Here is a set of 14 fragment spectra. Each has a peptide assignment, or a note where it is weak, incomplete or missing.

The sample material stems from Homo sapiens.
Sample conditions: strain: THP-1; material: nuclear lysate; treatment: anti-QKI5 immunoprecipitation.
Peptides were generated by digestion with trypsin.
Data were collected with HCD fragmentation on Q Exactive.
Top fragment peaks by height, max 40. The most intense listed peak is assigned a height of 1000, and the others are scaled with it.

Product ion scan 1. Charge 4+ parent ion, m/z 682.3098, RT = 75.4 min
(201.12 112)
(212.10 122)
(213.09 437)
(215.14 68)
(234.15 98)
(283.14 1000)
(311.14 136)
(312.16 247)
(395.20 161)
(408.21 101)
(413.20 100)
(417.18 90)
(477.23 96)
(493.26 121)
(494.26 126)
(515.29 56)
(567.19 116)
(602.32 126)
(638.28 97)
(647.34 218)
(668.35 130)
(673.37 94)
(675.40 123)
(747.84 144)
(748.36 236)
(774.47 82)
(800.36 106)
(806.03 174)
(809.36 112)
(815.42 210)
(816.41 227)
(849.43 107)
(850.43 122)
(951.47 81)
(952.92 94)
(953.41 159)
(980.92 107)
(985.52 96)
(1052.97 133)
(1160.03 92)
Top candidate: YFPDVTVTWEVDGTTQTTGIENSK + a calcium ion in place of two protons (+37.947 Da) (site open)
Posterior probability: 40%
Close rivals: none in contention
What each peak is: 234.15 -> y(2), 283.14 -> a(2), 311.14 -> b(2), 312.16 -> internal PDV, 413.20 -> internal PDVT, 477.23 -> y(4), 647.34 -> y(6), 800.36 -> y(15)-H2O 2+, 809.36 -> y(15) 2+, 849.43 -> y(8), 952.92 -> y(17) 2+, 953.41 -> y(17) 2+ M+1, 1052.97 -> y(19) 2+, 1160.03 -> y(21) 2+

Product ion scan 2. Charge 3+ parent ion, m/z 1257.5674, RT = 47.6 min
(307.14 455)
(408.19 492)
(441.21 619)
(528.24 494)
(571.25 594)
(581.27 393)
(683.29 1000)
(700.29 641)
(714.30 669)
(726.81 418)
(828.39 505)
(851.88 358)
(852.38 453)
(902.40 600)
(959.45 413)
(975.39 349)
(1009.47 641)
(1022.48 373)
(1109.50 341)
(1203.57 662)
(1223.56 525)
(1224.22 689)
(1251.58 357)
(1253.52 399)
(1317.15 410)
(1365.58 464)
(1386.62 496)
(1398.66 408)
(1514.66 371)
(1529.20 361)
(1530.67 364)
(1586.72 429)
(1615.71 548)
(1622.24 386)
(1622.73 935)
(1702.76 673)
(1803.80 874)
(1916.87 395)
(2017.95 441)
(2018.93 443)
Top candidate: TPQNSADC[Carbamidomethyl]TYNLSSTLTLTSTQYNSH[Carbamidomethyl]KEYTC[Carbamidomethyl]K
Posterior probability: 65%
Close rivals: TPQNSADC[Carbamidomethyl]TYNLSSTLTLTSTQYNSHK[Carbamidomethyl]EYTC[Carbamidomethyl]K 10%
Same sequence; the site is what is uncertain.
What each peak is (top candidate): 307.14 -> y(2), 408.19 -> y(3), 441.21 -> b(4), 528.24 -> b(5), 571.25 -> y(4), 581.27 -> b(6)-H2O, 700.29 -> y(5), 714.30 -> b(7), 828.39 -> y(6), 851.88 -> y(13) 2+, 852.38 -> y(13) 2+ M+1, 902.40 -> y(14) 2+, 975.39 -> b(9), 1009.47 -> y(16) 2+, 1022.48 -> y(7), 1109.50 -> y(8), 1203.57 -> y(20) 2+, 1223.56 -> y(9), 1251.58 -> parent-H2O 3+, 1317.15 -> y(22) 2+, 1365.58 -> b(12), 1386.62 -> y(10), 1398.66 -> y(23) 2+, 1514.66 -> y(11), 1529.20 -> y(25) 2+, 1586.72 -> y(26) 2+, 1615.71 -> y(12), 1622.24 -> y(27) 2+, 1622.73 -> y(27) 2+ M+1, 1702.76 -> y(13), 1803.80 -> y(14), 1916.87 -> y(15), 2017.95 -> y(16)

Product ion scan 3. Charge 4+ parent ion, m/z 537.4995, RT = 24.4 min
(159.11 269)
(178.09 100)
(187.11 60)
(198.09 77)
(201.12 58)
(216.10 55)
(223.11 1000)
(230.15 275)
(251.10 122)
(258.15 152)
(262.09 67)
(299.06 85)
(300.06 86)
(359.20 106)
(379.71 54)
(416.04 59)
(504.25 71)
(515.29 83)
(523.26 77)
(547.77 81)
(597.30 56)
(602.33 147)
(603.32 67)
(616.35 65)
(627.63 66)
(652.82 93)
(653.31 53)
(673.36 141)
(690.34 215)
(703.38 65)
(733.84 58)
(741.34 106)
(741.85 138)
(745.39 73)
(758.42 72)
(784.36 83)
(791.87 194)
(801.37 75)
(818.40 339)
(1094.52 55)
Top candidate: SYQSVTC[Carbamidomethyl]QVTH[Carbamidomethyl]EGHTVEK
Posterior probability: 15%
Close rivals: SYQSVTC[Carbamidomethyl]QVTHEGH[Carbamidomethyl]TVEK 15%
Same sequence; the site is what is uncertain.
What each peak is (top candidate): 223.11 -> a(2), 251.10 -> b(2), 258.15 -> y(2)-H2O, 547.77 -> y(9) 2+, 597.30 -> y(10) 2+, 652.82 -> y(11)-NH3 2+, 741.34 -> y(12) 2+, 741.85 -> y(12) 2+ M+1, 791.87 -> y(13) 2+, 1094.52 -> y(9)

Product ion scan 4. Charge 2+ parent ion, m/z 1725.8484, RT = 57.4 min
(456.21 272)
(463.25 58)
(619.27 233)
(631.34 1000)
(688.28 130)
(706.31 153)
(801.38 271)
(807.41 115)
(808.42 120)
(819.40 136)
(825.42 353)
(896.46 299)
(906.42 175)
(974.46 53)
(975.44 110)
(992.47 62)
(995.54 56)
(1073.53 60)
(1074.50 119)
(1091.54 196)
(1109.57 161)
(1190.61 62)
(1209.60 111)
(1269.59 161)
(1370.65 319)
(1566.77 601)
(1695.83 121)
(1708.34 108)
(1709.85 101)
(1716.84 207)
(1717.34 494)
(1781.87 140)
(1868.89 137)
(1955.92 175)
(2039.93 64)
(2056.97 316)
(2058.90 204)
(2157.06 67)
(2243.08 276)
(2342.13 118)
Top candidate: QSSGLYSLSSVVSVTSSSQPVTC[Carbamidomethyl]NVAH[Carbamidomethyl]PATNTK
Posterior probability: 40%
Close rivals: none in contention
What each peak is: 456.21 -> b(5)-NH3, 463.25 -> y(4), 619.27 -> b(6)-NH3, 631.34 -> y(6), 706.31 -> b(7)-NH3, 807.41 -> y(7)-H2O, 808.42 -> y(7)-H2O M+1, 819.40 -> b(8)-NH3, 825.42 -> y(7), 896.46 -> y(8), 906.42 -> b(9)-NH3, 992.47 -> b(10)-H2O, 995.54 -> y(9), 1091.54 -> b(11)-H2O, 1109.57 -> b(11), 1190.61 -> b(12)-H2O, 1269.59 -> y(11), 1370.65 -> y(12), 1566.77 -> y(14), 1716.84 -> parent-H2O 2+, 1717.34 -> parent-NH3 2+, 1781.87 -> y(16), 1868.89 -> y(17), 1955.92 -> y(18), 2039.93 -> y(19)-NH3, 2056.97 -> y(19), 2243.08 -> y(21), 2342.13 -> b(23)

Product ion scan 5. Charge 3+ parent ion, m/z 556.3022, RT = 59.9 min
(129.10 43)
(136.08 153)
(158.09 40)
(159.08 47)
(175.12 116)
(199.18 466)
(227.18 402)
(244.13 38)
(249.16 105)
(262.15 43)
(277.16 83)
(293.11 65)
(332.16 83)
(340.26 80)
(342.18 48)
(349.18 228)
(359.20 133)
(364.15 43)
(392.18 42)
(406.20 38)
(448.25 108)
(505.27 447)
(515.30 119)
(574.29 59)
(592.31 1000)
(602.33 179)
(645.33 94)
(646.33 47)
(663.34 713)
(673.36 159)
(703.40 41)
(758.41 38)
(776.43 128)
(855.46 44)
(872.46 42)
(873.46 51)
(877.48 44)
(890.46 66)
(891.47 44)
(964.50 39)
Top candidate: unknown

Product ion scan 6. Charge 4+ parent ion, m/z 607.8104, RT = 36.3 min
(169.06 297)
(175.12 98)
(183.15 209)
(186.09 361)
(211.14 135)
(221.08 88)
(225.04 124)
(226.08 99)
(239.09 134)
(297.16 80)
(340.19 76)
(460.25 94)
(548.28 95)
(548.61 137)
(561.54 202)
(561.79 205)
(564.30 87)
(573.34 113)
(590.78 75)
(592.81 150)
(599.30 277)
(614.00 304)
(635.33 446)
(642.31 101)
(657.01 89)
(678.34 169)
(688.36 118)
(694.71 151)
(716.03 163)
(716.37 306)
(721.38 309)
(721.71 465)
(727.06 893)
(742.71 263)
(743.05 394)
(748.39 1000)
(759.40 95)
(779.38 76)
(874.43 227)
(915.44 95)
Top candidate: GQPLEPKVYTMGPPRE[Carbamidomethyl]ELSSR
Posterior probability: 15%
Close rivals: GQPLEPKVYTMGPPREE[Carbamidomethyl]LSSR 15%
Same sequence; the site is what is uncertain.
What each peak is (top candidate): 169.06 -> b(2)-NH3, 175.12 -> y(1), 186.09 -> b(2), 340.19 -> internal PLE, 561.54 -> y(19) 4+, 561.79 -> y(19) 4+ M+1, 564.30 -> y(9) 2+, 592.81 -> y(10) 2+, 635.33 -> y(16) 3+, 678.34 -> y(17) 3+, 716.03 -> y(18) 3+, 716.37 -> y(18) 3+ M+1, 748.39 -> b(14) 2+

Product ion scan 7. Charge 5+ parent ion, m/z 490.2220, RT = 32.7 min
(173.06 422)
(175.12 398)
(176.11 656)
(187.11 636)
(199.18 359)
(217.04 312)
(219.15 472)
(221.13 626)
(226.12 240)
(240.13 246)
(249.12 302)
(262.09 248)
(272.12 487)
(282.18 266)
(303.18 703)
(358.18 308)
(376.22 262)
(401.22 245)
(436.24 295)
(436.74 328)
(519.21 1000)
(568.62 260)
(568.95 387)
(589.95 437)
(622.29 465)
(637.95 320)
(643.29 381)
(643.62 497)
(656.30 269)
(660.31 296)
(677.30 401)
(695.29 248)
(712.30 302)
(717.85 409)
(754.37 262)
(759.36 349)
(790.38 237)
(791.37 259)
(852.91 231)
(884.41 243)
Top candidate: GDVFTC[Carbamidomethyl]SVM[Oxidation]H[Carbamidomethyl]EALHNHYTQK
Posterior probability: 15%
Close rivals: GDVFTC[Carbamidomethyl]SVM[Oxidation]HEALH[Carbamidomethyl]NHYTQK 15%
Same sequence; the site is what is uncertain.
What each peak is (top candidate): 173.06 -> b(2), 226.12 -> y(5) 3+, 272.12 -> b(3), 376.22 -> y(3), 589.95 -> y(14) 3+, 643.29 -> y(15) 3+, 643.62 -> y(15) 3+ M+1, 717.85 -> y(11) 2+, 790.38 -> y(6), 791.37 -> y(12) 2+, 884.41 -> y(14) 2+

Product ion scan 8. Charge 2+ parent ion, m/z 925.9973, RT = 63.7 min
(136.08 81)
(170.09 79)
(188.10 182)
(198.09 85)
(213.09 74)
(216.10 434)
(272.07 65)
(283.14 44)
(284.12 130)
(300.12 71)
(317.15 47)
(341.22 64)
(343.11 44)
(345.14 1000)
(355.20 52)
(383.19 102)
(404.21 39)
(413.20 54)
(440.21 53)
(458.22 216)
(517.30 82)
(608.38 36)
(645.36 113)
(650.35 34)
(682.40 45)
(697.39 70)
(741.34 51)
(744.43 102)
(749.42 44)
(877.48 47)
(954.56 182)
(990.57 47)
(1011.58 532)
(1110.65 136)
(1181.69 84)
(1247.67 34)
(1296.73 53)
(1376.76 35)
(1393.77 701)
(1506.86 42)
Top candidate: [Carbamidomethyl]-SAELPDAVGPIVQLQEK
Posterior probability: 70%
Close rivals: none in contention
What each peak is: 188.10 -> a(2), 198.09 -> b(2)-H2O, 213.09 -> internal PD, 216.10 -> b(2), 284.12 -> internal PDA, 317.15 -> a(3), 341.22 -> internal IVQ, 345.14 -> b(3), 383.19 -> internal PDAV, 404.21 -> y(3), 440.21 -> b(4)-H2O, 458.22 -> b(4), 517.30 -> y(4), 645.36 -> y(5), 697.39 -> y(13) 2+, 741.34 -> b(7), 744.43 -> y(6), 954.56 -> y(8), 1011.58 -> y(9), 1110.65 -> y(10), 1181.69 -> y(11), 1296.73 -> y(12), 1393.77 -> y(13), 1506.86 -> y(14)

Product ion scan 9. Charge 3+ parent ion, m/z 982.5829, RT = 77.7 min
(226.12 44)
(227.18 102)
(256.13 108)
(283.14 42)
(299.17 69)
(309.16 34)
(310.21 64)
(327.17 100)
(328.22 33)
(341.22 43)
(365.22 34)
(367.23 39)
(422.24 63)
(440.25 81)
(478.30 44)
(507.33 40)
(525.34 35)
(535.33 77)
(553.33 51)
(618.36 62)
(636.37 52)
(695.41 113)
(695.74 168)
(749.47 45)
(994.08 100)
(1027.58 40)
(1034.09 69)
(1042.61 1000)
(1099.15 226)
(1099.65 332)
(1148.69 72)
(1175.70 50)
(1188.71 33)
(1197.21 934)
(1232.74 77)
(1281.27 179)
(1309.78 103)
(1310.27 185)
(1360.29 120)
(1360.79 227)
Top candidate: IITGPAPVLPPAALR[Methyl]TPTPAGPTIMPLIR
Posterior probability: 25%
Close rivals: none in contention
What each peak is: 226.12 -> internal GPA, 227.18 -> b(2), 256.13 -> internal TGP, 310.21 -> b(3)-H2O, 327.17 -> internal TGPA, 328.22 -> b(3), 365.22 -> internal PAPV, 367.23 -> b(4)-H2O, 478.30 -> internal PAPVL, 525.34 -> a(6), 535.33 -> b(6)-H2O, 553.33 -> b(6), 749.47 -> b(8), 994.08 -> y(19) 2+, 1034.09 -> y(20)-NH3 2+, 1042.61 -> y(20) 2+, 1099.15 -> y(21) 2+, 1099.65 -> y(21) 2+ M+1, 1148.69 -> y(22) 2+, 1188.71 -> y(23)-NH3 2+, 1197.21 -> y(23) 2+, 1232.74 -> y(24) 2+, 1281.27 -> y(25) 2+, 1309.78 -> y(26) 2+, 1310.27 -> y(26) 2+ M+1, 1360.29 -> y(27) 2+, 1360.79 -> y(27) 2+ M+1

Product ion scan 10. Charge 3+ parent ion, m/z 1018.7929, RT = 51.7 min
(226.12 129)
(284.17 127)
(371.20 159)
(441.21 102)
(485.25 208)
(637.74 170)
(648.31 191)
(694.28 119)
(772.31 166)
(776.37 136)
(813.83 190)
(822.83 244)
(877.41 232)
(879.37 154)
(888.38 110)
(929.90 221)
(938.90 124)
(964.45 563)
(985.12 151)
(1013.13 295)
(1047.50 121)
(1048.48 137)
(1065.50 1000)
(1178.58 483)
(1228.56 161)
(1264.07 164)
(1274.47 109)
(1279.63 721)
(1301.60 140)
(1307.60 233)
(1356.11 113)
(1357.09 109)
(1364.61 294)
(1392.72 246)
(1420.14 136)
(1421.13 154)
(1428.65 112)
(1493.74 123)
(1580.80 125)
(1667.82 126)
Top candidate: TPQNSADC[Carbamidomethyl]TYNLSSTLTLTSTQYNSHK with a sodium ion in place of a proton (+21.982 Da) (unlocalised)
Posterior probability: 90%
Close rivals: none in contention
What each peak is: 226.12 -> internal PQ, 284.17 -> y(2), 371.20 -> y(3), 441.21 -> b(4), 485.25 -> y(4), 648.31 -> y(5), 776.37 -> y(6), 877.41 -> y(7), 964.45 -> y(8), 985.12 -> y(26) 3+, 1013.13 -> parent-NH3 3+, 1047.50 -> y(9)-H2O, 1048.48 -> y(9)-NH3, 1065.50 -> y(9), 1178.58 -> y(10), 1228.56 -> y(21) 2+, 1264.07 -> y(22) 2+, 1274.47 -> b(11), 1279.63 -> y(11), 1307.60 -> y(23) 2+, 1356.11 -> y(24)-NH3 2+, 1364.61 -> y(24) 2+, 1392.72 -> y(12), 1420.14 -> y(25)-NH3 2+, 1428.65 -> y(25) 2+, 1580.80 -> y(14), 1667.82 -> y(15)

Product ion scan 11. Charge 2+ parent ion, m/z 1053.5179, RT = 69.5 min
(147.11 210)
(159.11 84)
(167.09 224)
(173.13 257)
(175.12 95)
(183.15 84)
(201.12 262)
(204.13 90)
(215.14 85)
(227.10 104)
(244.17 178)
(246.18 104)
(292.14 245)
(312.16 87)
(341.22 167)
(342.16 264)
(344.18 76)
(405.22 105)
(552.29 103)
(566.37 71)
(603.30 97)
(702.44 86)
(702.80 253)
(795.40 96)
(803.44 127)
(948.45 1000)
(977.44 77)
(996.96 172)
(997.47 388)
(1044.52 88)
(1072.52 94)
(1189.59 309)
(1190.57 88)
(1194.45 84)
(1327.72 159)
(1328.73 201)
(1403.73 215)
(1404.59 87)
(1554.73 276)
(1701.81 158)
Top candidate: unassigned

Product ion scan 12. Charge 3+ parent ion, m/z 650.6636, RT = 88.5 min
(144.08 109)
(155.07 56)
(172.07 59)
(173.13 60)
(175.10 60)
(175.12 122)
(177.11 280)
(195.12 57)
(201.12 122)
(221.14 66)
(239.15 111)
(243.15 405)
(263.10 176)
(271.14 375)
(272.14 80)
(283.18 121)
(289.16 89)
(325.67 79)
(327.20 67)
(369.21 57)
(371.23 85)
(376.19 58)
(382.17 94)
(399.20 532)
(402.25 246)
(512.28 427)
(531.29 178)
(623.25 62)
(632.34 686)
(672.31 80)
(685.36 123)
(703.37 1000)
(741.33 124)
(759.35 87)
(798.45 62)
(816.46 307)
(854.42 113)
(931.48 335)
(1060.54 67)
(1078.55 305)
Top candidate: [Carbamidomethyl]-NVQIC[Carbamidomethyl]SIFDIATELNR
Posterior probability: 90%
Close rivals: none in contention
Formula: C83H136N24O28S
What each peak is: 144.08 -> a(1), 172.07 -> b(1), 173.13 -> internal SI-CO, 175.12 -> y(1), 201.12 -> internal SI, 243.15 -> a(2), 263.10 -> internal FD, 271.14 -> b(2), 272.14 -> y(2)-NH3, 289.16 -> y(2), 376.19 -> internal IFD, 382.17 -> b(3)-NH3, 399.20 -> b(3), 402.25 -> y(3), 512.28 -> b(4), 531.29 -> y(4), 632.34 -> y(5), 672.31 -> b(5), 685.36 -> y(6)-H2O, 703.37 -> y(6), 741.33 -> b(6)-H2O, 759.35 -> b(6), 798.45 -> y(7)-H2O, 816.46 -> y(7), 854.42 -> b(7)-H2O, 931.48 -> y(8), 1060.54 -> y(9)-H2O, 1078.55 -> y(9)

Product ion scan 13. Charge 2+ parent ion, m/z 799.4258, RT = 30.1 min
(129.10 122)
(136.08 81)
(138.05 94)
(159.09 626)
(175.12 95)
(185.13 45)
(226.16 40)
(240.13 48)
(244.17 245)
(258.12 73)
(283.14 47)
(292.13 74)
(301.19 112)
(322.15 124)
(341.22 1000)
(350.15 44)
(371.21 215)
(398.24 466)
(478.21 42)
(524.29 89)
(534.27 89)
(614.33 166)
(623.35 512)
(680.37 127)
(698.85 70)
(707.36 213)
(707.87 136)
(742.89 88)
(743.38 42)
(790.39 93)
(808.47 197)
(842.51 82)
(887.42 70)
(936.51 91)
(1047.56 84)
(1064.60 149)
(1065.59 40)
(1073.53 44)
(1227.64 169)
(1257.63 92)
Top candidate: LSWFQQK[Carbamidomethyl]PGQPPK
Posterior probability: 75%
Close rivals: none in contention
What each peak is: 129.10 -> y(1)-H2O, 159.09 -> immonium W, 226.16 -> y(2)-H2O, 244.17 -> y(2), 283.14 -> internal PGQ, 341.22 -> y(3), 524.29 -> y(9)-NH3 2+, 534.27 -> b(4), 623.35 -> y(6), 742.89 -> y(12) 2+, 790.39 -> b(6), 808.47 -> y(7), 936.51 -> y(8), 1047.56 -> y(9)-NH3, 1257.63 -> b(10)

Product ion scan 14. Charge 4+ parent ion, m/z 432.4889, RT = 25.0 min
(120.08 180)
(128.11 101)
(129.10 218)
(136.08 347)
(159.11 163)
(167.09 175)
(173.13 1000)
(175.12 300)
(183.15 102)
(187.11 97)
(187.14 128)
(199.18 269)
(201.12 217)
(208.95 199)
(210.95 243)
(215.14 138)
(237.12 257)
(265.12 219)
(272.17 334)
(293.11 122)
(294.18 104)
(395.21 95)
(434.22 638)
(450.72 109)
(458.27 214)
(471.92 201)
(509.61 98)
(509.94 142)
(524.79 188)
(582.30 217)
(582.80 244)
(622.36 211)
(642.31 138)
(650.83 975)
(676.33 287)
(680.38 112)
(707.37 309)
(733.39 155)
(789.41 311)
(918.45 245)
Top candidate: TVIIHDRPDITH[Carbamidomethyl]PR
Posterior probability: 70%
Close rivals: none in contention
What each peak is: 173.13 -> a(2), 175.12 -> y(1), 187.14 -> internal IT-CO, 201.12 -> b(2), 215.14 -> internal IT, 272.17 -> y(2), 434.22 -> y(10) 3+, 471.92 -> y(11) 3+, 509.61 -> y(12) 3+, 509.94 -> y(12) 3+ M+1, 524.79 -> y(8) 2+, 582.30 -> y(9) 2+, 582.80 -> y(9) 2+ M+1, 642.31 -> y(10)-NH3 2+, 650.83 -> y(10) 2+, 680.38 -> y(5), 707.37 -> y(11) 2+